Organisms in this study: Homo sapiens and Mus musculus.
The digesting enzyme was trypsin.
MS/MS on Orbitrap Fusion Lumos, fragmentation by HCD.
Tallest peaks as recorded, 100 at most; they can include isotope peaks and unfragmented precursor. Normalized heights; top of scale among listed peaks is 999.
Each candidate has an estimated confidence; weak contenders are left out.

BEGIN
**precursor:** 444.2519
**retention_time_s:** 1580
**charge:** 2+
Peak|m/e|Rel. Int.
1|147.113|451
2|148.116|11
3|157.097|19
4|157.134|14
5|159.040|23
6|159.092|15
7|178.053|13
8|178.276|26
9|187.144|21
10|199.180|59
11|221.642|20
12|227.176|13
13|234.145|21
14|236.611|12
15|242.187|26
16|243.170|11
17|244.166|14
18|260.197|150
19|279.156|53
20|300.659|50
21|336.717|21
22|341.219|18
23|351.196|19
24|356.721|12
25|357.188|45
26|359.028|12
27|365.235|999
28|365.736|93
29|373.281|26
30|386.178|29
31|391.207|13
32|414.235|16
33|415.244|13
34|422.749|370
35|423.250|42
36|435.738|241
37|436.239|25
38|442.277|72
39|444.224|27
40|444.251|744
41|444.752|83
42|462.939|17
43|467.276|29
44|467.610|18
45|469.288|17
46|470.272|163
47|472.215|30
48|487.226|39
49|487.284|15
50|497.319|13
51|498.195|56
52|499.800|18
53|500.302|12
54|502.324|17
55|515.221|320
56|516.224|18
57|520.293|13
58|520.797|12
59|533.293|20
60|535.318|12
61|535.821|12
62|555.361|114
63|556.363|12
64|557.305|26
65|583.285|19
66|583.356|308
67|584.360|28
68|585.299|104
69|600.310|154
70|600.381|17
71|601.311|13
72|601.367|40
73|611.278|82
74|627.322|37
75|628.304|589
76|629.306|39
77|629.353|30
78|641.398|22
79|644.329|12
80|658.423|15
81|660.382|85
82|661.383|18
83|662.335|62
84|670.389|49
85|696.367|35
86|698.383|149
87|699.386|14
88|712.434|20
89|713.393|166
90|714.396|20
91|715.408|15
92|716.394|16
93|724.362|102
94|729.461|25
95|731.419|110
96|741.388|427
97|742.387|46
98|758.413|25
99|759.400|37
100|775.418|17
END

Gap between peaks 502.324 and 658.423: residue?
The residue matching the gap of 156.099 is arginine (R), residue mass 156.101.

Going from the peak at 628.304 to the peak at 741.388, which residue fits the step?
Delta = 113.084; match: leucine or isoleucine (L/I) (residue mass 113.084).

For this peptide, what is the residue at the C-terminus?
Lysine, symbol K.

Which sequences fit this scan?
[Carbamyl]-DAREILK (85%); another sequence or form (15%)

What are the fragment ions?
y1 +K at 147.113; y2 +L at 260.197; y3 +I at 373.281; y4 +E at 502.324; y5 +R at 658.423; y6 +A at 729.461; y6 2+ at 365.235; b1 +[Carbamyl]-D at 159.040; b3 +AR at 386.178; b4 +E at 515.221; b5 +I at 628.304; b6 +L at 741.388; y2-H2O at 242.187; y2-NH3 at 243.170; y5-NH3 at 641.398; y6-NH3 at 712.434; y6-NH3 2+ at 356.721; b4-NH3 at 498.195; b5-NH3 at 611.278; b6-NH3 at 724.362; a4 at 487.226; a5 at 600.310; a6 at 713.393; precursor-NH3 2+ at 435.738; precursor 2+ at 444.251; internal IL-CO at 199.180; internal IL at 227.176; internal ARE at 357.188; internal AREI at 470.272; y1 M+1 at 148.116; y6 2+ M+1 at 365.736; precursor-NH3 2+ M+1 at 436.239; precursor 2+ M+1 at 444.752; b4 M+1 at 516.224; a5 M+1 at 601.311; b5 M+1 at 629.306; a6 M+1 at 714.396; b6 M+1 at 742.387

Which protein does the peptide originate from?
Deoxynucleoside triphosphate triphosphohydrolase SAMHD1 (SAMHD1, Q9Y3Z3, Homo sapiens), residues 440 to 446.

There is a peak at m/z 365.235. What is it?
m/z 365.235 is identified as y6 2+, representing the last 6 residues (AREILK), charge 2+.